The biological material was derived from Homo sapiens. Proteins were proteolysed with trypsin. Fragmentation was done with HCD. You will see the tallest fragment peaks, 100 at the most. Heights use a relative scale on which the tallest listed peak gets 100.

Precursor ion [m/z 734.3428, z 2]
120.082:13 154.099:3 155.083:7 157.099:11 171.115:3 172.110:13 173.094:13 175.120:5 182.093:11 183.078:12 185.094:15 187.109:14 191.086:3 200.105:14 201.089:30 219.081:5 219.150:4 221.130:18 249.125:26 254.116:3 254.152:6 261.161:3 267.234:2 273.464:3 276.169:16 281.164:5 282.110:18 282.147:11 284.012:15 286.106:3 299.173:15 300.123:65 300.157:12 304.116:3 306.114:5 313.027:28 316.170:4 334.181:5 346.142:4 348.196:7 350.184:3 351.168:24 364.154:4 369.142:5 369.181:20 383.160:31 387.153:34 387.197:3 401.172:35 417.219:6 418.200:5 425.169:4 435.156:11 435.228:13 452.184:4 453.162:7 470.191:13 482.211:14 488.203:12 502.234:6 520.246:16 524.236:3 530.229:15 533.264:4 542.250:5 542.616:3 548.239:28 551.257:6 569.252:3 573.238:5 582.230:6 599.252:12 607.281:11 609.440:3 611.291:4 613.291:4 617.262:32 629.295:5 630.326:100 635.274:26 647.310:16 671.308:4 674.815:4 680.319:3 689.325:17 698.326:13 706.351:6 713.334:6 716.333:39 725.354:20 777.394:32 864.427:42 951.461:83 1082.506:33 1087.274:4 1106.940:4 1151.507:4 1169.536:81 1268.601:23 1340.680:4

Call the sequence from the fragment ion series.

With m/z 734.3428 and charge 2+, the precursor has a neutral mass of 1466.671 Da.

y-ion series, C-terminus onward, starting at 19.018 (water plus a proton):
y1 175.120: +156.102 = R
y2 276.169: +101.049 = T
y? 630.326: +354.157 = an unread stretch
y? 777.394: +147.068 = F
y? 864.427: +87.033 = S
y? 951.461: +87.034 = S
y? 1082.506: +131.045 = M
y? 1169.536: +87.030 = S
y? 1268.601: +99.065 = V
The gap from the last y ion to the whole peptide (MH+) is 199.08, which corresponds to a gap that may be A + Q (this step gives no order)

Starting from a proton (1.007), the b series reads from the N-terminus:
b2 200.105: +199.098 = a gap that may be A + Q (this step gives no order)
b3 299.173: +99.068 = V

From these steps alone: [199.098 Da]VSMSSF[354.157 Da]TR.

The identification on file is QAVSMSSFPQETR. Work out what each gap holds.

- QA: calculated 199.096, observed 199.098
- PQE: calculated 354.154, observed 354.157
Its calculated mass is 1466.682 Da, and the precursor gives 1466.671.

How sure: 90%
Marked peaks: 175.12 y1, 276.17 y2, 630.33 y5, 777.39 y6, 864.43 y7, 951.46 y8, 1082.51 y9, 1169.54 y10, 1268.60 y11, 200.11 b2, 299.17 b3, 182.09 b2-H2O, 183.08 b2-NH3, 281.16 b3-H2O, 282.15 b3-NH3, 369.18 b4-NH3, 172.11 a2, 725.35 precursor-H2O²⁺, 306.11 SMS internal, 502.23 FPQE internal, 120.08 immonium F